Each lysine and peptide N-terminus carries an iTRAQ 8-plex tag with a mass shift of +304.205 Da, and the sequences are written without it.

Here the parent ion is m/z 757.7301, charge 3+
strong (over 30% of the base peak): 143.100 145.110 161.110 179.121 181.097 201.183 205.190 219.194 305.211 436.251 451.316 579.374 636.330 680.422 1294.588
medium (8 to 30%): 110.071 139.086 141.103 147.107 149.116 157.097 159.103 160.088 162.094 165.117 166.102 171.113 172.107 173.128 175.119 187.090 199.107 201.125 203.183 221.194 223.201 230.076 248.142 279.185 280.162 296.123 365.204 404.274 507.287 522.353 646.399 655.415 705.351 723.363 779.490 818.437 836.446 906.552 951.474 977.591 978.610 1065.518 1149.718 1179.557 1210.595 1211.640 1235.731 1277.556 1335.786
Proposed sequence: MAESLDNNDPTVTGAK, 0.99
Calculated mass: 2270.1674 Da
Error: +0.5 ppm
Cleavages seen: 14 of 15
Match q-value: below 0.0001
Precursor neutral mass: 2270.168 Da
Order not shown by the fragments: P10-T11
What each peak is: 680.422 is y4, 579.374 is y3, 451.316 is y1, 436.251 is b1, 636.330 is b3, 1294.588 is b9, 305.211 is intact tag, 507.287 is b2, 951.474 is b6, 522.353 is y2, 723.363 is b4, 977.591 is y7, 779.490 is y5, 836.446 is b5, 705.351 is b4-H2O, 1065.518 is b7, 1179.557 is b8, 1277.556 is b9-NH3

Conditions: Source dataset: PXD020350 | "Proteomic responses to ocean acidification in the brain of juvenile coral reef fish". Sampled organism(s): Acanthochromis polyacanthus. Conditions of this sample: material: whole brain; time: juvenile, 5 weeks old; extract: protein, tryptic peptides, SCX fractionated; mixed channels: control and elevated CO2 (short-term, long-term, inter-generational) for sensitive and tolerant parental phenotypes. The peptides come from proteins digested with trypsin. Tandem mass spectra were obtained on Q Exactive HF.